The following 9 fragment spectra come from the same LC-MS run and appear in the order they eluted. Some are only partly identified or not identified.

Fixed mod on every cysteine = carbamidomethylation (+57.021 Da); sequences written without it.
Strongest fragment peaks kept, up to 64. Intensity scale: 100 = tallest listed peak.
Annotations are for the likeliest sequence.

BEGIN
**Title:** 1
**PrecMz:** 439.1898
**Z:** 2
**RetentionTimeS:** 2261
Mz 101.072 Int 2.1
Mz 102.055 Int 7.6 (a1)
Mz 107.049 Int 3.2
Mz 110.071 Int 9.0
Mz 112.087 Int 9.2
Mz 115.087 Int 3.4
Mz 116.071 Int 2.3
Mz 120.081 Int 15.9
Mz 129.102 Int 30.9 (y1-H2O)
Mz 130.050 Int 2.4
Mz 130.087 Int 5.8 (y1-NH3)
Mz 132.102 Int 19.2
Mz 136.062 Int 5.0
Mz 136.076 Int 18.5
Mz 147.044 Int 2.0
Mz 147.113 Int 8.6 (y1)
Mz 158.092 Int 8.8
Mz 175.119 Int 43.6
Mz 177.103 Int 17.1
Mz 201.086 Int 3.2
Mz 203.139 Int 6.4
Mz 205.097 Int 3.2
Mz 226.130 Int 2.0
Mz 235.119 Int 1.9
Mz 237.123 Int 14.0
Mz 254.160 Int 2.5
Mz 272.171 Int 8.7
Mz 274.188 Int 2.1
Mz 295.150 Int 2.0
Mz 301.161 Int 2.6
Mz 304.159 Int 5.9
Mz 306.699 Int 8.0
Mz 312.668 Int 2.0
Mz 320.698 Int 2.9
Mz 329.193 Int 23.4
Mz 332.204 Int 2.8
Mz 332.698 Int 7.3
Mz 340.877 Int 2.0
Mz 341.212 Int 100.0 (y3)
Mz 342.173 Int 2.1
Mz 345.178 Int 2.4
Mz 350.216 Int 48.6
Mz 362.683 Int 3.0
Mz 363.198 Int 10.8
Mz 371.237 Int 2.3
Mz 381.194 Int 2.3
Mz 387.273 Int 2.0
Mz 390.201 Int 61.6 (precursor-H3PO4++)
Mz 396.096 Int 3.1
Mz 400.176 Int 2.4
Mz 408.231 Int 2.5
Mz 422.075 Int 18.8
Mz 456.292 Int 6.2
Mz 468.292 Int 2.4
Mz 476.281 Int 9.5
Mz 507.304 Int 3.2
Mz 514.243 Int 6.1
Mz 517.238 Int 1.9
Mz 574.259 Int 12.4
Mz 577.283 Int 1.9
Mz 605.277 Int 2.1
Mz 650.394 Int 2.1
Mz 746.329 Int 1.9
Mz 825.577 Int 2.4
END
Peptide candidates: {"ET[Phospho]EPPPK": "toss-up"}

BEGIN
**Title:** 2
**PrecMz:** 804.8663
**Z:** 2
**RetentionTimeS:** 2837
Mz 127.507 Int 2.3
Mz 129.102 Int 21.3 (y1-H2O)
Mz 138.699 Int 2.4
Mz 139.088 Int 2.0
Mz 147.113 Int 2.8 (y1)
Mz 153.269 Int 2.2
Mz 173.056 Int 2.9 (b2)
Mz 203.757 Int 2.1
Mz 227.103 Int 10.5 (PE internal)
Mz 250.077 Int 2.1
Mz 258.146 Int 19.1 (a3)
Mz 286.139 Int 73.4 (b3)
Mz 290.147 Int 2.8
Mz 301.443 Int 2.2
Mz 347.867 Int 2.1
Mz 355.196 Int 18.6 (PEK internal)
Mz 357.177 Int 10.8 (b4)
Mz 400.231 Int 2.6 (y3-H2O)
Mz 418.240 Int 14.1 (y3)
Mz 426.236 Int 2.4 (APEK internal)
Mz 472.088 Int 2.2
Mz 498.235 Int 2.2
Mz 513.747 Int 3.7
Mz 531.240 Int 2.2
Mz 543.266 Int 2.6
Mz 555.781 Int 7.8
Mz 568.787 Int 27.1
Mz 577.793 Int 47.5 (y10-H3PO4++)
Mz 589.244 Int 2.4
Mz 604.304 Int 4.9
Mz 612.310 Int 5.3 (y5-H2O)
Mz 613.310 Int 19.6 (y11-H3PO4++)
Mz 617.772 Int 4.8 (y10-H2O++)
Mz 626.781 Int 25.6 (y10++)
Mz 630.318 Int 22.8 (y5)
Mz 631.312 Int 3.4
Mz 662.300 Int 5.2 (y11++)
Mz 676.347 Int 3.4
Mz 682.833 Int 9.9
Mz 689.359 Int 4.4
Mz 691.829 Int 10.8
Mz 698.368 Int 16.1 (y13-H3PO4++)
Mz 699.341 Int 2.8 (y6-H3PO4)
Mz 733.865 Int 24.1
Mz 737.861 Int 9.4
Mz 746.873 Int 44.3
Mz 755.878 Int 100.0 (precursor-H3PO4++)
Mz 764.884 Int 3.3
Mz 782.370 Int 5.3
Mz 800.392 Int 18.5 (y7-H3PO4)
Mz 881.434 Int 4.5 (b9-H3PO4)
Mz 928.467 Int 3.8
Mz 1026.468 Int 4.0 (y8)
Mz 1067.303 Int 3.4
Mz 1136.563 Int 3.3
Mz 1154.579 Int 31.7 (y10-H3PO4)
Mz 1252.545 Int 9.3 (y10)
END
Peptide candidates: {"DGLAPEKTS[Phospho]PDRDK": "near certain"}
Elemental formula: C63H106N19O28P | Calculated monoisotopic mass: 1607.7192 Da | Share of listed intensity explained: 71% | Residues whose order the peaks leave open: D1-G2, P5-E6, K7-S9, P10-D11, R12-D13

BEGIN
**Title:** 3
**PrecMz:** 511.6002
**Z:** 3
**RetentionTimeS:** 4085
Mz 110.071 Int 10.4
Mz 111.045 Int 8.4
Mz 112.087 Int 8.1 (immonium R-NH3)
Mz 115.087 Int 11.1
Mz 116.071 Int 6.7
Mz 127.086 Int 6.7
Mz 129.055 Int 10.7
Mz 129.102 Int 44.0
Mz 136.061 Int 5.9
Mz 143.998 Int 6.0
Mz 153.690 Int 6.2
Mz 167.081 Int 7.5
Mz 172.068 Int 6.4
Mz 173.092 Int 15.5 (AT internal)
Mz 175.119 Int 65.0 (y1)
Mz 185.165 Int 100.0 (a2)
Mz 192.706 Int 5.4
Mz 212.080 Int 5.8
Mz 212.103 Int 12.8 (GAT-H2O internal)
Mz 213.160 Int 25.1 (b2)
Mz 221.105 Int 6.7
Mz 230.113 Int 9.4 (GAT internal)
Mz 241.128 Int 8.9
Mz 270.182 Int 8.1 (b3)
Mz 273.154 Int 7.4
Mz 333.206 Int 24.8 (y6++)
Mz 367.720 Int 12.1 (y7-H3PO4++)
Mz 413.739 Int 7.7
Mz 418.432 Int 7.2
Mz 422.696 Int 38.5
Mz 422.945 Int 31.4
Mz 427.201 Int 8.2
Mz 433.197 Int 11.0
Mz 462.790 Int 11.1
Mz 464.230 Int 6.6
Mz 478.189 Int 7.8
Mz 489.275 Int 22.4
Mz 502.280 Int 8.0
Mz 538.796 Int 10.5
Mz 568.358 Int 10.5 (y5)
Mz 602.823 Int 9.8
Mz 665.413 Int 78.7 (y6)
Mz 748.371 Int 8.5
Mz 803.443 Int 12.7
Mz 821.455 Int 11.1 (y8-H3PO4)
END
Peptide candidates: {"LVGATATSS[Phospho]PPPKAR": "very likely"}
Elemental formula: C63H110N19O23P | Calculated monoisotopic mass: 1531.7760 Da | Share of listed intensity explained: 51% | Residues whose order the peaks leave open: L1-V2, A4-S9, P11-A14

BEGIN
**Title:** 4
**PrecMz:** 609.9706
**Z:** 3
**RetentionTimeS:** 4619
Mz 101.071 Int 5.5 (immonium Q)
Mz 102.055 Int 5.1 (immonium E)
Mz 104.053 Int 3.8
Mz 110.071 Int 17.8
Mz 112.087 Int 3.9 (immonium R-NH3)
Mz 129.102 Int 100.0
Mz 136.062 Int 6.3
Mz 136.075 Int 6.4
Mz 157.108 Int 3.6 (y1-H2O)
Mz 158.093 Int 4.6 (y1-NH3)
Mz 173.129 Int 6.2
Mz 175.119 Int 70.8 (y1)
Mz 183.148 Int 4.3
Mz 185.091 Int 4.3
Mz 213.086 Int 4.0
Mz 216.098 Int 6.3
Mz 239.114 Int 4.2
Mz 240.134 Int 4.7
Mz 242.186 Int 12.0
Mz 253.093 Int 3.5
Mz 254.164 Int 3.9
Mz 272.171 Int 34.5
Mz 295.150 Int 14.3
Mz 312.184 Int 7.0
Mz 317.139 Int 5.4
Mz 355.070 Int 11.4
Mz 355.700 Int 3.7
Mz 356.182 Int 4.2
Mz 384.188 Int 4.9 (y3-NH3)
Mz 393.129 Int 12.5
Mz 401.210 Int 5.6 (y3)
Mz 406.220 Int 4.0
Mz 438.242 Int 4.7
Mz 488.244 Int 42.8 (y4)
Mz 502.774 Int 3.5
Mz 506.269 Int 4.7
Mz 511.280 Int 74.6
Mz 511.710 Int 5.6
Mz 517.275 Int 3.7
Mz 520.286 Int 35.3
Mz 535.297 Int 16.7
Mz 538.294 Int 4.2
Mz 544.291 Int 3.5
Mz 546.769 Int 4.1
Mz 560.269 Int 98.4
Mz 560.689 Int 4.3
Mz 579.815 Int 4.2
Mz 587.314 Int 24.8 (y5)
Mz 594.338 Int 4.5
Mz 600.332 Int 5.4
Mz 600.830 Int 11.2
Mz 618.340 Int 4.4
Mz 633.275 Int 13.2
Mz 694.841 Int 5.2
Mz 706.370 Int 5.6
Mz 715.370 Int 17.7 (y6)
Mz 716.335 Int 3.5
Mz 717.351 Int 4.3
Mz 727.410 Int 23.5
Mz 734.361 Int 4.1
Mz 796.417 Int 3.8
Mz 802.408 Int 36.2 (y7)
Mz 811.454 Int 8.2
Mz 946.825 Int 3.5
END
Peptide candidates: {"RKTSSVS[Phospho]SISQVSPER": "long shot", "RKTSSVSS[Phospho]ISQVSPER": "long shot", "RKTSS[Phospho]VSSISQVSPER": "long shot", "RKTS[Phospho]SVSSISQVSPER": "long shot"}
Too few site-determining ions to place the modification firmly.

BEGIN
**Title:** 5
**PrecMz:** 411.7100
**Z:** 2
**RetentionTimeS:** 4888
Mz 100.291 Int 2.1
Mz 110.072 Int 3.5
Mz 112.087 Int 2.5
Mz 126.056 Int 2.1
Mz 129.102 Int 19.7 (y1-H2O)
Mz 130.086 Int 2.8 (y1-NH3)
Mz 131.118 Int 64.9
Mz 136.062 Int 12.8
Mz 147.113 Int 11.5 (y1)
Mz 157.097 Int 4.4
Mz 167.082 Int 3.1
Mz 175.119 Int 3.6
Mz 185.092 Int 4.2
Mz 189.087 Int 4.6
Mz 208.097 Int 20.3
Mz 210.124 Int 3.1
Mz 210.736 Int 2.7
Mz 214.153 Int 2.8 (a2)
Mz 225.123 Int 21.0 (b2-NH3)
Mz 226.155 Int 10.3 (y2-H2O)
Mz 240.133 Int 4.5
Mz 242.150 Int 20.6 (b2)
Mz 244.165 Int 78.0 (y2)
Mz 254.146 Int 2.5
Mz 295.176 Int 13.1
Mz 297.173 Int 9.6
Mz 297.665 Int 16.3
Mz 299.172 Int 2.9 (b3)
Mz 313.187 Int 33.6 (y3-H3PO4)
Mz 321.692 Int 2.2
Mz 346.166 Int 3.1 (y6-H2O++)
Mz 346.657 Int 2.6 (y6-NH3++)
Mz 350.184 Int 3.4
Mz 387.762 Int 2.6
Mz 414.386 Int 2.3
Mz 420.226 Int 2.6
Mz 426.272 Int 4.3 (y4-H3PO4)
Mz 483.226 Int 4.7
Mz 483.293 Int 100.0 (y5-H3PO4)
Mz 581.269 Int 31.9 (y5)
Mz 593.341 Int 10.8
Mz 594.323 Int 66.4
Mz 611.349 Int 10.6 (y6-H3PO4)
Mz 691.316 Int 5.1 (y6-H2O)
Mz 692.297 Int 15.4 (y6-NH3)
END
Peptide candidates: {"LQGIS[Phospho]PK": "near certain"}
Elemental formula: C33H60N9O13P | Calculated monoisotopic mass: 821.4048 Da | Share of listed intensity explained: 58% | Residues whose order the peaks leave open: L1-Q2, I4-S5

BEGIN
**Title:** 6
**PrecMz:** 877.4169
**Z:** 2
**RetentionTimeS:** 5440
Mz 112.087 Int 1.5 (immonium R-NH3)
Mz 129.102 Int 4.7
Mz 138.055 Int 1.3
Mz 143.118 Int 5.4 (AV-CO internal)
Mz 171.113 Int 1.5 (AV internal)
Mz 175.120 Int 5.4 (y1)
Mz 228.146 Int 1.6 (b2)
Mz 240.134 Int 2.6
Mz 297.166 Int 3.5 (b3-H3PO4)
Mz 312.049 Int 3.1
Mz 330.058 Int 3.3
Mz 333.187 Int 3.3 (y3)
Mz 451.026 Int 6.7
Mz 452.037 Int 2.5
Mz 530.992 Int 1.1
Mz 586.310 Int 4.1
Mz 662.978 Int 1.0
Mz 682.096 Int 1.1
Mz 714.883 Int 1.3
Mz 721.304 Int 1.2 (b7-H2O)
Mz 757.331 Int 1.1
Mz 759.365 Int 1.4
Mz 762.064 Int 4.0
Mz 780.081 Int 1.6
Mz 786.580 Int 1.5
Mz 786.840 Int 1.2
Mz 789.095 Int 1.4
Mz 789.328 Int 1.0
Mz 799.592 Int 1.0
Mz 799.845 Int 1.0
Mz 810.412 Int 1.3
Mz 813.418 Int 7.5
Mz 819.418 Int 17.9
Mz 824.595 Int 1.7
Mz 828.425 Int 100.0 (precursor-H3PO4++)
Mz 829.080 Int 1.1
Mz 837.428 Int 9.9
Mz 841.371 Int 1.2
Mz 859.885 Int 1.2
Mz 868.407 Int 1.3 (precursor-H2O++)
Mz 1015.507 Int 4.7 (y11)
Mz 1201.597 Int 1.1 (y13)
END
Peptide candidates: {"RAS[Phospho]SASVPAVGASAEGTR": "toss-up", "RASS[Phospho]ASVPAVGASAEGTR": "long shot", "RASSAS[Phospho]VPAVGASAEGTR": "long shot"}
Too few site-determining ions to place the modification firmly.

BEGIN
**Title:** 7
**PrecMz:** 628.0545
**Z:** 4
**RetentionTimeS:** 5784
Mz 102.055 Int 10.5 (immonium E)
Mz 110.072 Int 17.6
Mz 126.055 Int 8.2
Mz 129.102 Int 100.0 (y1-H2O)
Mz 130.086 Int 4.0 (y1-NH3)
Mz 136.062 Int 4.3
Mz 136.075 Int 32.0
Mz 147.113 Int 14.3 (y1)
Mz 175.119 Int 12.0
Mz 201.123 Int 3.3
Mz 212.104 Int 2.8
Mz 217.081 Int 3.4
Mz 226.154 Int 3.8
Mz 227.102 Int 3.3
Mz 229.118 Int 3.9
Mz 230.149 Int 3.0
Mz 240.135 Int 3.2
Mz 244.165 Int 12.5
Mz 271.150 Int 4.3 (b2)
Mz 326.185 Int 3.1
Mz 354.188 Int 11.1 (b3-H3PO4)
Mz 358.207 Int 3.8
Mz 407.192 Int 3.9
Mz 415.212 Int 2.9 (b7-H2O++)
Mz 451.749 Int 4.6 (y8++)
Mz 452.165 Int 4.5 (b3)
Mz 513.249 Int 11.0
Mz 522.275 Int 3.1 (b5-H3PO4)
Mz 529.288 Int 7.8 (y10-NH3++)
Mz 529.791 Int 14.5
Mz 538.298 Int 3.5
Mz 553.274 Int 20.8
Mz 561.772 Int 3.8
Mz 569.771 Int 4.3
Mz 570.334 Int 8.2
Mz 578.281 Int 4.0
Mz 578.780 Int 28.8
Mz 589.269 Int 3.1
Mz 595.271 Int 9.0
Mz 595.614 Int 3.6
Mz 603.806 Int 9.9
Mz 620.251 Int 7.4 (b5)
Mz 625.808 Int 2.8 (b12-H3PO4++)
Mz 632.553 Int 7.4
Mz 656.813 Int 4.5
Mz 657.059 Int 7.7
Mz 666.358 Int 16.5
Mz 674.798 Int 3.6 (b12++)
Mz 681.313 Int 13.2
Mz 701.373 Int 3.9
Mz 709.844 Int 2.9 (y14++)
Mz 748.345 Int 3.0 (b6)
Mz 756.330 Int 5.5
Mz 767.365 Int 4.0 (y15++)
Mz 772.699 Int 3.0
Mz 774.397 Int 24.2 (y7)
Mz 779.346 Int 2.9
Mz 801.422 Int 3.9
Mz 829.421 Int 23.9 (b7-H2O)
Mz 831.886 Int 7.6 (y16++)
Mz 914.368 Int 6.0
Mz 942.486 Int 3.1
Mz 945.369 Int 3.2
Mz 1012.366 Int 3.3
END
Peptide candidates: {"NRT[Phospho]PAKVEDAADSATKPENLSSK": "very likely"}
Elemental formula: C100H170N31O42P | Calculated monoisotopic mass: 2508.1857 Da | Share of listed intensity explained: 43% | Residues whose order the peaks leave open: N1-R2, P4-A5, A10-D12, S13-T15, P17-S22

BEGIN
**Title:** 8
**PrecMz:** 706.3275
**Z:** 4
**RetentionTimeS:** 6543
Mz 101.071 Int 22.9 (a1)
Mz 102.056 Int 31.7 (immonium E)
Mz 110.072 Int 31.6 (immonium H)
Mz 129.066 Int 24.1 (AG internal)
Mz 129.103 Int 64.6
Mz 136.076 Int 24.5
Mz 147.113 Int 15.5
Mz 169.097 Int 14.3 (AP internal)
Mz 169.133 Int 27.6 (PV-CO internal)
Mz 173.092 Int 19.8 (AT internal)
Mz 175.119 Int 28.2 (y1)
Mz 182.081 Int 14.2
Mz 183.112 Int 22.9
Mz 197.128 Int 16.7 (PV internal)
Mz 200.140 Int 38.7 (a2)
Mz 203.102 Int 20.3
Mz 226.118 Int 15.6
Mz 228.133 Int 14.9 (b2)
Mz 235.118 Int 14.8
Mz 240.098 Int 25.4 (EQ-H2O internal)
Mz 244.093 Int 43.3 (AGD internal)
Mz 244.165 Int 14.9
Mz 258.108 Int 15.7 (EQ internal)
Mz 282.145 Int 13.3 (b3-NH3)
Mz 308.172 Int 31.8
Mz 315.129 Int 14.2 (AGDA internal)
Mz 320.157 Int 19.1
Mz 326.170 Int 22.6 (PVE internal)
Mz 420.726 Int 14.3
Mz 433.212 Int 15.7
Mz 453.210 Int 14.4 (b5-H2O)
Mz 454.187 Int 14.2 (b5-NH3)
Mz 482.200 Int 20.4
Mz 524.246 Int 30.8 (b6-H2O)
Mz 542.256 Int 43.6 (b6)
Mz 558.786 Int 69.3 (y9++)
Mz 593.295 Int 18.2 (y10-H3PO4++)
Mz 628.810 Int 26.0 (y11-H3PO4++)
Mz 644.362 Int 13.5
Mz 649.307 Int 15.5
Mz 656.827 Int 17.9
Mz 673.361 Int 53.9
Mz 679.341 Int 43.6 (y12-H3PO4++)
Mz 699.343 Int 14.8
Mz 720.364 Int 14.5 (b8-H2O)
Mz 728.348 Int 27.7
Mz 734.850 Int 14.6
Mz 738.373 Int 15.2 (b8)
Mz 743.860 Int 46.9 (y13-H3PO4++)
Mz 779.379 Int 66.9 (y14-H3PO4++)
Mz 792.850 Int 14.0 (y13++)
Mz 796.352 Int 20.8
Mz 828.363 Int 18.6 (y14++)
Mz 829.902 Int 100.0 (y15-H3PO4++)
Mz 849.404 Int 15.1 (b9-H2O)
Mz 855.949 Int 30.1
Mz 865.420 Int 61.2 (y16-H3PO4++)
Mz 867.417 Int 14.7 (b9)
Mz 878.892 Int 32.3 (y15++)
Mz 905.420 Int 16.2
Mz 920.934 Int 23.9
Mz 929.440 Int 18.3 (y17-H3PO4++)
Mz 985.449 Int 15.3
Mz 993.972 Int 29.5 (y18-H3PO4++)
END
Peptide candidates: {"QVAGDAPVEQATAETAS[Phospho]PVHREEHGR": "near certain"}
Elemental formula: C113H181N38O45P | Calculated monoisotopic mass: 2821.2781 Da | Share of listed intensity explained: 66% | Residues whose order the peaks leave open: Q1-V2, A3-A6, P7-V8, Q10-A11, E14-S17, P18-G25

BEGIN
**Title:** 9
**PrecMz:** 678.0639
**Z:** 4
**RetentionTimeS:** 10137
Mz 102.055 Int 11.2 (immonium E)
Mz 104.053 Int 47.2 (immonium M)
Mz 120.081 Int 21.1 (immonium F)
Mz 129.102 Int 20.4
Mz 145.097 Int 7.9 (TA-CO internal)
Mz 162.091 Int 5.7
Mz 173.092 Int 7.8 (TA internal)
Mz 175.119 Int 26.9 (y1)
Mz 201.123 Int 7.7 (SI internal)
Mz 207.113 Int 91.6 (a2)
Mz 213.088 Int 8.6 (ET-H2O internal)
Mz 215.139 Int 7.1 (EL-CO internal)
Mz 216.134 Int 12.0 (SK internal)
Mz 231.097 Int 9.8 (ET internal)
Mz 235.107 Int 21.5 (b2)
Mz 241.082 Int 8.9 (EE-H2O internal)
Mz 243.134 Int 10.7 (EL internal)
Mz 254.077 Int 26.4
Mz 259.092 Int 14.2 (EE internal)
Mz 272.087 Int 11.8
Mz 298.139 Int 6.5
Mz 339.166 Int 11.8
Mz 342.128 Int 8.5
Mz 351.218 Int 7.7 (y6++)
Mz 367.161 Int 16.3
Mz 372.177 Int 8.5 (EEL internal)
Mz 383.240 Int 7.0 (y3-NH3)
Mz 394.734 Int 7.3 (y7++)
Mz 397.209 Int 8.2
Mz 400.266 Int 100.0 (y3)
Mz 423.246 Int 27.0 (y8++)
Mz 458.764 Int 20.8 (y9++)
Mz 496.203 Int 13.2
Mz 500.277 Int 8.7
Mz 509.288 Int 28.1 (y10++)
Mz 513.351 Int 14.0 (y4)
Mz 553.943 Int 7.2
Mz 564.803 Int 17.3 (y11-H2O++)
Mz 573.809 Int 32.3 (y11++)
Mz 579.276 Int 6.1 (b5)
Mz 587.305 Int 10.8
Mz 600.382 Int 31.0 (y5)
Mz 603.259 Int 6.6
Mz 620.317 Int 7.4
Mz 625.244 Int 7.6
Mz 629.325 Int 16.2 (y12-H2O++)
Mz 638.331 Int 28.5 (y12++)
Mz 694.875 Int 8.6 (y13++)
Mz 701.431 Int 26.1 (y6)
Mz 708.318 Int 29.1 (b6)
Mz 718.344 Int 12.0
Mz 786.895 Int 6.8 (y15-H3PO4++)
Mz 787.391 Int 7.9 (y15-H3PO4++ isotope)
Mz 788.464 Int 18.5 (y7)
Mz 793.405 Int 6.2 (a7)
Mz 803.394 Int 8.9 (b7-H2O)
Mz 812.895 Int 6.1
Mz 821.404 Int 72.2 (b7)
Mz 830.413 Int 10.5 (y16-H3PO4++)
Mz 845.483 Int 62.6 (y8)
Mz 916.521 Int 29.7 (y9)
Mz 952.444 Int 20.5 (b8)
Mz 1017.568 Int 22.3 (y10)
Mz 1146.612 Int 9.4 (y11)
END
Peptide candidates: {"SFSKEELMSS[Phospho]DLEETAGSTSIPKR": "very likely", "SFSKEELMS[Phospho]SDLEETAGSTSIPKR": "long shot"}
Too few site-determining ions to place the modification firmly.
Elemental formula: C110H182N29O46PS | Calculated monoisotopic mass: 2708.2252 Da | Share of listed intensity explained: 84% | Residues whose order the peaks leave open: S1-F2, S3-E5, S9-D11, P22-K23

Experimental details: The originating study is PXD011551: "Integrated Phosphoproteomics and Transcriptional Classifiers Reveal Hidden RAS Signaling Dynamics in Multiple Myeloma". Organism(s): Homo sapiens. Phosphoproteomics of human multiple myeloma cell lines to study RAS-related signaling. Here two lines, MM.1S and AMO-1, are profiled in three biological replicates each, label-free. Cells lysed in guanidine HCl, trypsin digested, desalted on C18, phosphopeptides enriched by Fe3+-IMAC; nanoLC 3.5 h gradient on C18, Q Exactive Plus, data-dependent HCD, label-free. Recorded for this sample: health: multiple myeloma; strain: AMO-1; extract: phosphopeptide enrichment (Fe3+-IMAC). Protein digestion was performed with trypsin. Instrument: Q Exactive Plus, HCD.